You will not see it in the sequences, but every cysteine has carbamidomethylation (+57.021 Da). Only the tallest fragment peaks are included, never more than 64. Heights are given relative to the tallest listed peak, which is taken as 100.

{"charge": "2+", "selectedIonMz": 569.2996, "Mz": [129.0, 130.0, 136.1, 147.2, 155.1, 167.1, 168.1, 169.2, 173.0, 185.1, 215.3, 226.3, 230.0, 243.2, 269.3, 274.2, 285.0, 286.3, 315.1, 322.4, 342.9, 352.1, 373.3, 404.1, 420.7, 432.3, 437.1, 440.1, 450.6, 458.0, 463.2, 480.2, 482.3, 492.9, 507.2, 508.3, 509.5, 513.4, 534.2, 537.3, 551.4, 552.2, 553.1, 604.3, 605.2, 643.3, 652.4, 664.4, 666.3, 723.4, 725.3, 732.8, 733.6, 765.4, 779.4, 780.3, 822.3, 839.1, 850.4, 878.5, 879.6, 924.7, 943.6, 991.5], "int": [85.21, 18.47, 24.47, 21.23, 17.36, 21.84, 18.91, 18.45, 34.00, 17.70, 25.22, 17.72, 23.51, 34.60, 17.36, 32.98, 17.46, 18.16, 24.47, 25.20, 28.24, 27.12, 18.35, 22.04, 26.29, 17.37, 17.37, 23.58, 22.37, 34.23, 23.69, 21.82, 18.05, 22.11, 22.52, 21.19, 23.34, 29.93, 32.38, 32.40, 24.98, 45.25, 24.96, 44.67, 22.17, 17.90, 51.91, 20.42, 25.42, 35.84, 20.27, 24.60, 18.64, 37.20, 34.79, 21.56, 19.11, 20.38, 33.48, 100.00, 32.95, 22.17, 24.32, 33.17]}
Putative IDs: {"GS(+79.97)EGAGLLLLK": "40%"}
Observed mass: 1136.585 Da
Peak labels: y1-H2O (129.0), y1 (147.2), y3 (373.3), b5 (482.3), b7 (652.4), b8 (765.4), b9 (878.5), b9 isotope (879.6), b10 (991.5)

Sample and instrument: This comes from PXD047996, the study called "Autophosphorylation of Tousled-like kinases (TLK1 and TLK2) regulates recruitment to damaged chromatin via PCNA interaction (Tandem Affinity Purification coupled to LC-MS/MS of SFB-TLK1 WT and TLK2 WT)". The sample comes from Homo sapiens. Sample details: strain: HEK293T; material: cell lysate, soluble fraction; genotype: overexpression of SFB-tagged TLK2 wild type; treatment: bait SFB-TLK2; time: 24 hours after transfection; medium: DMEM with 10% fetal bovine serum; extract: tandem affinity purification (streptavidin, S-protein). Instrument: Orbitrap Fusion. Fragment m/z values are accurate only to about 0.5.